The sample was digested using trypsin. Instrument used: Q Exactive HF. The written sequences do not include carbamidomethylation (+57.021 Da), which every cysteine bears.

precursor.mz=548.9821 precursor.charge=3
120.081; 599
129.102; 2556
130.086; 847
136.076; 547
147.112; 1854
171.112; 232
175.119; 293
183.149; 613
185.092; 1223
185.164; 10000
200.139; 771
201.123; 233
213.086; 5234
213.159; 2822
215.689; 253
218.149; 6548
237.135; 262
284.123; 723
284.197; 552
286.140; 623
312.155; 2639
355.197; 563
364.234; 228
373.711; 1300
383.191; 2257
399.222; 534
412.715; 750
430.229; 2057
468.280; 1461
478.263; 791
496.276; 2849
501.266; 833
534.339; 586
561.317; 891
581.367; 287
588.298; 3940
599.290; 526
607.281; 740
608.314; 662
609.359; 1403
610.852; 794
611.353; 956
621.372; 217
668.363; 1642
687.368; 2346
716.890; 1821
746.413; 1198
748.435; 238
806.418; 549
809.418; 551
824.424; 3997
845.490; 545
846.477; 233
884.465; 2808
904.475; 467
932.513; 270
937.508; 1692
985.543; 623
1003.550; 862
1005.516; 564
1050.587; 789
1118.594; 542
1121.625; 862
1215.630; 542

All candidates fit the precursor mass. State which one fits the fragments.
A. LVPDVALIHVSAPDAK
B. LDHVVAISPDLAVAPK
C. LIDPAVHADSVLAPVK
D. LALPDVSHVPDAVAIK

LVPDVALIHVSAPDAK (A).

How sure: 0.99
Fragment assignments: 147.112: y1, 218.149: y2, 430.229: y4, 501.266: y5, 588.298: y6, 687.368: y7, 824.424: y8, 412.715: y8(2+), 937.508: y9, 1050.587: y10, 1121.625: y11, 561.317: y11(2+), 610.852: y12(2+), 668.363: y13(2+), 716.890: y14(2+), 478.263: y14(3+), 213.159: b2, 129.102: y1-H2O, 130.086: y1-NH3, 200.139: y2-H2O, 201.123: y2-NH3, 286.140: y6-NH3(2+), 806.418: y8-H2O, 185.164: a2, 171.112: int VA, 185.092: int PD-CO, 213.086: int PD, 237.135: int HV, 284.123: int APD, 284.197: int VAL, 312.155: int VPD, 355.197: int VSAP, 364.234: int LIH, 383.191: int PDVA, 399.222: int DVAL, 496.276: int PDVAL, 609.359: int PDVALI, 611.353: y12(2+) M+1